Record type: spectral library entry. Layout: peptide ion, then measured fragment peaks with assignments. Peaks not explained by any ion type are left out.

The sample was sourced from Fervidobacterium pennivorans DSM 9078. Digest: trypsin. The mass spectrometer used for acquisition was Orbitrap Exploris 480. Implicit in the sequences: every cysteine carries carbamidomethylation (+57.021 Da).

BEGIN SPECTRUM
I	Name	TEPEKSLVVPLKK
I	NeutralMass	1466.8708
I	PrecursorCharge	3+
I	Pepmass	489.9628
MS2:
129.102; 603 y1-H2O | 130.086; 49 y1-NH3 | 147.112; 151 y1 | 183.149; 48 int PL-CO | 197.127; 57 int VP | 199.107; 135 int EP-CO | 203.102; 1000 a2 | 211.143; 68 int PL |
227.101; 194 int EP | 231.097; 485 b2 | 242.185; 33 int LK | 243.175; 102 y4++ | 257.196; 37 y2-H2O | 275.207; 163 y2 | 300.191; 30 int SLV | 339.237; 128 int PLK |
355.196; 111 int PEK | 388.291; 42 y3 | 442.228; 47 int PEKS | 485.343; 609 y4 | 506.348; 99 y9++ | 555.310; 61 int PEKSL | 584.409; 159 y5 | 619.395; 379 y11++ |
654.381; 181 int PEKSLV | 683.478; 103 y6 | 767.396; 38 b7-H2O | 796.559; 61 y7 | 883.596; 199 y8 | 1011.687; 129 y9
END SPECTRUM
Probability correct: 99%

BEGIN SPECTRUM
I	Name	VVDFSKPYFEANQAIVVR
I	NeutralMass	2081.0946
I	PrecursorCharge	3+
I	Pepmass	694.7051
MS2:
120.081; 451 Imm-F | 136.075; 608 Imm-Y | 171.149; 1000 a2 | 175.119; 388 y1 | 199.144; 320 b2 | 314.174; 140 b3 | 373.254; 162 y3 | 486.340; 186 y4 |
557.376; 349 y5 | 685.440; 153 y6 | 799.481; 209 y7 | 870.510; 235 y8 | 999.561; 127 y9 | 1389.708; 150 y12-NH3 | 1406.745; 648 y12
END SPECTRUM
Probability correct: 99%

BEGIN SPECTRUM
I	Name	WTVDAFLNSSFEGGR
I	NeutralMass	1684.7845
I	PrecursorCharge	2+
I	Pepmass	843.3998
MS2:
120.081; 851 Imm-F | 159.091; 822 Imm-W | 173.128; 230 int TV-CO | 175.118; 519 y1 | 201.122; 226 int TV | 228.133; 211 int LN | 260.139; 250 a2 | 270.124; 446 b2-H2O |
288.133; 393 b2 | 289.164; 270 y3 | 334.139; 171 int DAF | 369.190; 204 b3-H2O | 652.306; 194 y6 | 739.336; 333 y7 | 853.377; 945 y8 | 966.463; 1000 y9 |
1113.529; 991 y10 | 1184.576; 726 y11 | 1299.594; 899 y12 | 1398.660; 746 y13 | 1499.708; 236 y14
END SPECTRUM
Probability correct: 99%